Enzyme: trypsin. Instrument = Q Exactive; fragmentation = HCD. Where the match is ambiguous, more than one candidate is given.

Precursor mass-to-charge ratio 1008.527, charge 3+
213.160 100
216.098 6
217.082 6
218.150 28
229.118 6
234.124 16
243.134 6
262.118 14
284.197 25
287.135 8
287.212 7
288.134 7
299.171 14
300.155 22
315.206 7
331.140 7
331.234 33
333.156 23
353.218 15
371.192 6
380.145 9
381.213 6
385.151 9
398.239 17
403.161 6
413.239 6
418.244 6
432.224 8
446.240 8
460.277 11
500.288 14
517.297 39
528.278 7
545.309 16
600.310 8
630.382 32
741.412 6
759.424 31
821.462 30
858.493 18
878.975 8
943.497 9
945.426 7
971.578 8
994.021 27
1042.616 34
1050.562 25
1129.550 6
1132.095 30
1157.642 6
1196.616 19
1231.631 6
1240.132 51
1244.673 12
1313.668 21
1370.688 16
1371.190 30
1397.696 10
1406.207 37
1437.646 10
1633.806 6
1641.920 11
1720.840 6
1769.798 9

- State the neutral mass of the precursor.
  The m/z less the proton mass (1.00728), all multiplied by 3, is 3022.559 Da.

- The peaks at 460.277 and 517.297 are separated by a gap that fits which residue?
  Observed 57.020, residue mass 57.021, matched to glycine (G).

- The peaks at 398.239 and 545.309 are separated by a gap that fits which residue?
  The interval measures 147.070 and matches phenylalanine (F), residue mass 147.068.

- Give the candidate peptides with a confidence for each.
  * VIANFSEYLTEDQRISDALVELGELAK: 99%

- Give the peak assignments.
  b2 213.160
internal-SE 217.082
y2 218.150
internal-VE 229.118
internal-NF-CO 234.124
internal-EL 243.134
internal-NF 262.118
b3 284.197
internal-IAN 299.171
internal-DAL 300.155
y3 331.234
internal-ANF 333.156
internal-GELA 371.192
internal-SEY 380.145
b4-NH3 381.213
b4 398.239
internal-ALVE 413.239
internal-IANF 446.240
y4 460.277
y5 517.297
b5-NH3 528.278
b5 545.309
y6 630.382
y7-H2O 741.412
y7 759.424
y15++ 821.462
y8 858.493
y16++ 878.975
y17++ 943.497
y9 971.578
y18++ 994.021
y10 1042.616
y19++ 1050.562
y20++ 1132.095
y11 1157.642
y21++ 1196.616
y22++ 1240.132
y12 1244.673
y23++ 1313.668
y24++ 1370.688
y24++ M+1 1371.190
y25-NH3++ 1397.696
y25++ 1406.207
y15 1641.920

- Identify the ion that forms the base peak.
  That peak, m/z 213.160, is b2: the first 2 residues (VI), charge 1+.

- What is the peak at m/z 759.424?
  m/z 759.424 represents y7, namely the last 7 residues (ELGELAK), charge 1+.